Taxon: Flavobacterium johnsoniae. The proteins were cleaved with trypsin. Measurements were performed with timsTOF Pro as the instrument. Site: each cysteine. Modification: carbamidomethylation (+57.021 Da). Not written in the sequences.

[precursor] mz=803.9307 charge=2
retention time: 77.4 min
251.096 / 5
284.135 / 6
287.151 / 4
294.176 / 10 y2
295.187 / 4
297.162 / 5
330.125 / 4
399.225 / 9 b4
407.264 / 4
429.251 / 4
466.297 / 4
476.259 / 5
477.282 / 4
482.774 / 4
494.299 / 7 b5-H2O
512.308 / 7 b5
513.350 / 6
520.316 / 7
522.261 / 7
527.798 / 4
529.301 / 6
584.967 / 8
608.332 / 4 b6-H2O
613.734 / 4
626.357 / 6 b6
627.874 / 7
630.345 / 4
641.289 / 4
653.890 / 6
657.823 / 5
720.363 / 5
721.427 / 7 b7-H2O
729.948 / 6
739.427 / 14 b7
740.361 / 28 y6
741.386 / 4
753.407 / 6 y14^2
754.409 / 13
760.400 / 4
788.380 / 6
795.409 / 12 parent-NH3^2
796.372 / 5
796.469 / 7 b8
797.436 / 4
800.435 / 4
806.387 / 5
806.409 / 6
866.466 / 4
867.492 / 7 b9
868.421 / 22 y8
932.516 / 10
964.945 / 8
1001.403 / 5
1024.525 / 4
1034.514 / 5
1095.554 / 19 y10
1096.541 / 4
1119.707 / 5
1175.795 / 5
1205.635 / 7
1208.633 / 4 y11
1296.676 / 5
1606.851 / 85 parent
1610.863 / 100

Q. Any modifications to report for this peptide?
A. No, none.

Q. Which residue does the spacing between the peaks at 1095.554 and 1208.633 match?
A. The spacing comes out at 113.079. That corresponds to leucine or isoleucine (L/I), residue mass 113.084.

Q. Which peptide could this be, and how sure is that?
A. TPISLNLGAPSDFFK, 99%